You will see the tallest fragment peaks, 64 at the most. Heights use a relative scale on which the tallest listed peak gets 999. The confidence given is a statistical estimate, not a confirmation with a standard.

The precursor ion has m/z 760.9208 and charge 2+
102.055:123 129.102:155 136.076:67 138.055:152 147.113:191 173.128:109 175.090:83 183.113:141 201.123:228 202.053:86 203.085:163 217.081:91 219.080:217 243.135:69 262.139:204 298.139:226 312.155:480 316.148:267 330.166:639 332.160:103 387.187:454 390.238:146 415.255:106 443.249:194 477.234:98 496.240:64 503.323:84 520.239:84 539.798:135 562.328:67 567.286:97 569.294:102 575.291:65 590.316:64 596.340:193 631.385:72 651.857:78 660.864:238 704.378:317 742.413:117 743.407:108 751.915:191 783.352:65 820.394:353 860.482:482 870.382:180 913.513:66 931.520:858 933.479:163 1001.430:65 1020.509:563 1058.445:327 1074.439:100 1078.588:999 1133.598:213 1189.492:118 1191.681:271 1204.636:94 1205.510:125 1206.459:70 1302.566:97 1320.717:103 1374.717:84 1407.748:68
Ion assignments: 147.113 is y1 +K | 262.139 is y2 +D | 390.238 is y3 +K | 503.323 is y4 +L | 860.482 is y7 +TQQ | 931.520 is y8 +A | 1078.588 is y9 +F | 539.798 is y9 2+ | 1191.681 is y10 +L | 596.340 is y10 2+ | 1320.717 is y11 +E | 660.864 is y11 2+ | 1407.748 is y12 +S | 704.378 is y12 2+ | 201.123 is b2 +LS | 330.166 is b3 +E | 443.249 is b4 +L | 590.316 is b5 +F | 1374.717 is b12 | 129.102 is y1-H2O | 742.413 is y6-NH3 | 913.513 is y8-H2O | 651.857 is y11-H2O 2+ | 183.113 is b2-H2O | 312.155 is b3-H2O | 173.128 is a2 | 415.255 is a4 | 751.915 is prec-H2O 2+ | 217.081 is internal SE | 243.135 is internal EL | 477.234 is internal SELF | 102.055 is imm(E)
Rank 1: LSELFATQQLKDK (0.99)
PTMs: none; Error: +1.6 ppm; Intensity explained: 59%; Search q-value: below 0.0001; Order not shown by the fragments: T7-Q9
Likely interfering peptide: AM[Oxidation]IMGMSSEAGYEK, charge 2, m/z 760.83; its peaks: 219.080 is b2 | 496.240 is y4 | 783.352 is y7 | 870.382 is y8 | 1001.430 is y9 | 1058.445 is y10 | 1189.492 is y11 | 1302.566 is y12

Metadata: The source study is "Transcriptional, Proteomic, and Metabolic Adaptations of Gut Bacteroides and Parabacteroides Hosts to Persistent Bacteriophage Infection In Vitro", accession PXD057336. Digested with trypsin. Fragmentation was carried out by HCD, with Orbitrap Exploris 480 as the instrument.